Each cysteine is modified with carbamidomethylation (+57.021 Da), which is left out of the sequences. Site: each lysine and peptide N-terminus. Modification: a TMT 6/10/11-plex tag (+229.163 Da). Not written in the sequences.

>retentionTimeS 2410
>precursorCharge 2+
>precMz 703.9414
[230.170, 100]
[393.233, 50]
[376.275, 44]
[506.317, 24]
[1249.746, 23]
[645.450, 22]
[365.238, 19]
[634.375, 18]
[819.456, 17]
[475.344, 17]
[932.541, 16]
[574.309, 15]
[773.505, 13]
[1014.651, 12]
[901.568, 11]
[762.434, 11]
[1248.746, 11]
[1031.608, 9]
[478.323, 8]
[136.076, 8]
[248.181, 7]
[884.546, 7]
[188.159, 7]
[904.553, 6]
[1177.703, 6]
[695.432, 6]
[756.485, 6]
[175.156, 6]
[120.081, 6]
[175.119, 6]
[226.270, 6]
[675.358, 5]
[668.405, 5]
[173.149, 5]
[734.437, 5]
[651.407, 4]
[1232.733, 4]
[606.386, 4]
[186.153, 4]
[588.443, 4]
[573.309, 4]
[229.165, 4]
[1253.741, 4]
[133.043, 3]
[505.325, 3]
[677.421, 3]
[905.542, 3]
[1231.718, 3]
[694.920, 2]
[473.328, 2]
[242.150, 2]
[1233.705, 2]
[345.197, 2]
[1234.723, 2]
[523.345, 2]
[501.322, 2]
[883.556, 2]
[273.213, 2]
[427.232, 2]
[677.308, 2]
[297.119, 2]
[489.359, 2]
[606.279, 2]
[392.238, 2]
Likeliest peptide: YIQQGLVK - high
Modified residues: only the fixed ones
Monoisotopic mass: 1405.8699 Da
Matched intensity: 70%
Bonds covered: 7 of 7
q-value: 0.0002
Protein: Rab-3A-interacting protein (RAB3IP, Q96QF0)
Location: 439-446
Neutral mass: 1405.868 Da
Order taken from the database: none
Matched peaks: intact tag = 230.170, b1 = 393.233, y1 = 376.275, b2 = 506.317, y4 = 645.450, a1 = 365.238, b3 = 634.375, b5 = 819.456, y2 = 475.344, b6 = 932.541, y5 = 773.505, y7 = 1014.651, y6 = 901.568, b4 = 762.434, b7 = 1031.608, a2 = 478.323, imm(Y) = 136.076, y6-NH3 = 884.546, prec-NH3++ = 695.432, y5-NH3 = 756.485, a4 = 734.437, a3 = 606.386, int. IQ = 242.150, int. IQQG = 427.232

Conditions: This sample is of Homo sapiens origin. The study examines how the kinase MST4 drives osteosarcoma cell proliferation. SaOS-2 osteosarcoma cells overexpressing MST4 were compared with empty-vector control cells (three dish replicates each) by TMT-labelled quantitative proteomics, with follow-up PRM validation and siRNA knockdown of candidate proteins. Recorded for this sample: strain: SaOS-2; material: osteosarcoma cells; tmt mix: MST4 overexpression and empty vector control, three replicates each. The protease used was trypsin. Fragment spectra were generated by HCD and measured on Orbitrap Fusion.